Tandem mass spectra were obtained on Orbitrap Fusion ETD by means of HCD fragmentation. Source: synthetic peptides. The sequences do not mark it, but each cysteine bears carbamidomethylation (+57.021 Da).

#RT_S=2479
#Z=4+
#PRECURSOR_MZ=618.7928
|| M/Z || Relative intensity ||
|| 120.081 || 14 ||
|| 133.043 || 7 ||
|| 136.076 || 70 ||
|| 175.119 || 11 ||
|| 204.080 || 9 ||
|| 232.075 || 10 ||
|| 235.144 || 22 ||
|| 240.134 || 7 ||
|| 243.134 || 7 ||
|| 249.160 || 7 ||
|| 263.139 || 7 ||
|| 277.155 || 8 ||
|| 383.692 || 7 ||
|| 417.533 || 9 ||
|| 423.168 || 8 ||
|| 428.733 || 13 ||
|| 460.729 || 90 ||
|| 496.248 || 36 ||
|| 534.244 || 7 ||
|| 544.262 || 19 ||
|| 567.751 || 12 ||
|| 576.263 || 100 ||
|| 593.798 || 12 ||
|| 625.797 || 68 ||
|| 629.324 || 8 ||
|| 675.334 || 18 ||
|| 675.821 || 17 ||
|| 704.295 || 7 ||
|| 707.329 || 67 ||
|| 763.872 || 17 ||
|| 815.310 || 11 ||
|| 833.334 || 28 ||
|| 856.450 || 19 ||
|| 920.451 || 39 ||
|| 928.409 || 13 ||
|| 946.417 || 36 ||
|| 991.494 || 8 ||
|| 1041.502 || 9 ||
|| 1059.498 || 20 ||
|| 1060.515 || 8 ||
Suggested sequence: TGLEMGDELLYVCAPGHIM(ox)GHR [almost certain]
Mods: oxidation on M19; Explained intensity: 94%; Bonds covered: 11 of 21
Fragment matches: y(1) at 175.119 | y(5) at 629.324 | y(6)(2+) at 383.692 | y(8) at 920.451 | y(8)(2+) at 460.729 | y(9) at 991.494 | y(9)(2+) at 496.248 | y(10)(2+) at 576.263 | y(11)(2+) at 625.797 | y(11)(3+) at 417.533 | y(12)(2+) at 707.329 | y(13)(2+) at 763.872 | b(7) at 704.295 | b(8) at 833.334 | b(9) at 946.417 | b(10) at 1059.498 | y(8)-CH4SO at 856.450 | y(8)-CH4SO(2+) at 428.733 | y(10)-CH4SO(2+) at 544.262 | y(10)-NH3(2+) at 567.751 | y(11)-CH4SO(2+) at 593.798 | y(12)-CH4SO(2+) at 675.334 | b(9)-H2O at 928.409 | b(10)-H2O at 1041.502 | int(CA-CO) at 204.080 | int(CA) at 232.075 | int(YV-CO) at 235.144 | int(LE) at 243.134 | int(LY-CO) at 249.160 | int(YV) at 263.139 | int(LY) at 277.155 | int(YVC) at 423.168 | C(cam) immonium at 133.043 | Y immonium at 136.076 | b(10) iso1 at 1060.515